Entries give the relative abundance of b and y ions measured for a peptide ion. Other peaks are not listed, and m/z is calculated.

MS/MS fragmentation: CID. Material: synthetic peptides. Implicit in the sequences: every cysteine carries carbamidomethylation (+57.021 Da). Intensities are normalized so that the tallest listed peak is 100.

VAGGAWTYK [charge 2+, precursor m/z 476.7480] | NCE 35
* x = 171.113; h = 23; annotation = b2+
* x = 228.134; h = 2; annotation = b3+
* x = 285.156; h = 1; annotation = b4+
* x = 310.176; h = 2; annotation = y2+
* x = 356.193; h = 3; annotation = b5+
* x = 391.695; h = 3; annotation = y7++
* x = 411.224; h = 4; annotation = y3+
* x = 427.214; h = 4; annotation = y8++
* x = 542.272; h = 2; annotation = b6+
* x = 597.303; h = 8; annotation = y4+
* x = 668.340; h = 3; annotation = y5+
* x = 725.362; h = 5; annotation = y6+
* x = 782.383; h = 100; annotation = y7+
* x = 806.383; h = 1; annotation = b8+
* x = 853.420; h = 16; annotation = y8+

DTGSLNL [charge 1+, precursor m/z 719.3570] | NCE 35
* x = 217.082; h = 2; annotation = b2+
* x = 246.145; h = 5; annotation = y2+
* x = 359.229; h = 12; annotation = y3+
* x = 361.135; h = 13; annotation = b4+
* x = 446.261; h = 10; annotation = y4+
* x = 474.219; h = 88; annotation = b5+
* x = 503.282; h = 16; annotation = y5+
* x = 588.262; h = 100; annotation = b6+
* x = 604.330; h = 5; annotation = y6+

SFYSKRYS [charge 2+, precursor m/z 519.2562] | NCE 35
* x = 235.108; h = 17; annotation = b2+
* x = 269.113; h = 3; annotation = y2+
* x = 320.674; h = 2; annotation = y5++
* x = 385.203; h = 3; annotation = b6++
* x = 398.171; h = 8; annotation = b3+
* x = 402.206; h = 100; annotation = y6++
* x = 425.214; h = 14; annotation = y3+
* x = 466.735; h = 13; annotation = b7++
* x = 475.740; h = 27; annotation = y7++
* x = 485.203; h = 6; annotation = b4+
* x = 553.309; h = 16; annotation = y4+
* x = 640.341; h = 50; annotation = y5+
* x = 769.399; h = 5; annotation = b6+
* x = 803.405; h = 52; annotation = y6+

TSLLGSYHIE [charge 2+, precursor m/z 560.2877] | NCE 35
* x = 189.087; h = 3; annotation = b2+
* x = 261.145; h = 2; annotation = y2+
* x = 302.171; h = 19; annotation = b3+
* x = 398.203; h = 6; annotation = y3+
* x = 415.255; h = 22; annotation = b4+
* x = 466.248; h = 16; annotation = y8++
* x = 472.277; h = 5; annotation = b5+
* x = 486.761; h = 3; annotation = b9++
* x = 648.299; h = 14; annotation = y5+
* x = 705.320; h = 100; annotation = y6+
* x = 722.372; h = 2; annotation = b7+
* x = 818.404; h = 35; annotation = y7+
* x = 859.431; h = 4; annotation = b8+
* x = 931.488; h = 16; annotation = y8+
* x = 972.515; h = 3; annotation = b9+

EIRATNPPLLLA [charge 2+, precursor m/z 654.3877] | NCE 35
* x = 203.139; h = 2; annotation = y2+
* x = 316.223; h = 2; annotation = y3+
* x = 399.235; h = 1; annotation = b3+
* x = 496.780; h = 4; annotation = b9++
* x = 526.360; h = 1; annotation = y5+
* x = 553.322; h = 46; annotation = b10++
* x = 571.320; h = 2; annotation = b5+
* x = 609.864; h = 100; annotation = b11++
* x = 623.413; h = 24; annotation = y6+
* x = 685.363; h = 23; annotation = b6+
* x = 737.456; h = 2; annotation = y7+
* x = 782.416; h = 1; annotation = b7+
* x = 909.540; h = 1; annotation = y9+
* x = 992.552; h = 7; annotation = b9+
* x = 1105.636; h = 12; annotation = b10+

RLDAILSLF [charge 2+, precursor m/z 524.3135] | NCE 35
* x = 166.086; h = 26; annotation = y1+
* x = 279.170; h = 22; annotation = y2+
* x = 341.716; h = 4; annotation = b6++
* x = 366.202; h = 22; annotation = y3+
* x = 385.219; h = 15; annotation = b3+
* x = 441.774; h = 93; annotation = b8++
* x = 479.286; h = 30; annotation = y4+
* x = 569.341; h = 41; annotation = b5+
* x = 682.425; h = 52; annotation = b6+
* x = 769.457; h = 59; annotation = b7+
* x = 882.541; h = 100; annotation = b8+

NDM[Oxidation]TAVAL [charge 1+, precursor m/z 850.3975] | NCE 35
* x = 377.113; h = 3; annotation = b3+
* x = 478.160; h = 4; annotation = b4+
* x = 549.197; h = 24; annotation = b5+
* x = 621.328; h = 2; annotation = y6+
* x = 648.266; h = 100; annotation = b6+
* x = 719.303; h = 59; annotation = b7+